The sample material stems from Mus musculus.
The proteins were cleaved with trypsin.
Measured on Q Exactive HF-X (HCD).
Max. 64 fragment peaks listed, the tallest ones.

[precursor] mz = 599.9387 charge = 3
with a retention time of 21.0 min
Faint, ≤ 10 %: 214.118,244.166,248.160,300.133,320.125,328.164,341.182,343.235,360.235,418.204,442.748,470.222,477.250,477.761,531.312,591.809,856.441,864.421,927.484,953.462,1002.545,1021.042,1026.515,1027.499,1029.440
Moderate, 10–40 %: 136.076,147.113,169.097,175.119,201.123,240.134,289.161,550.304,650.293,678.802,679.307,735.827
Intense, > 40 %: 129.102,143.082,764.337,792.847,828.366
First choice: AAAGGGGGGGRYYGGGNEGGR
Estimated probability: 99%
Precursor mass error: +0.2 ppm | Observed mass: 1796.794 Da
Peak labels:
792.847	y18++
143.082	b2
828.366	y19++
764.337	y17++
735.827	y16++
136.076	immonium Y
679.307	y14++ isotope
678.802	y14++
175.119	y1
289.161	y3
650.293	y13++
214.118	b3
1029.440	y10
418.204	y4
328.164	b5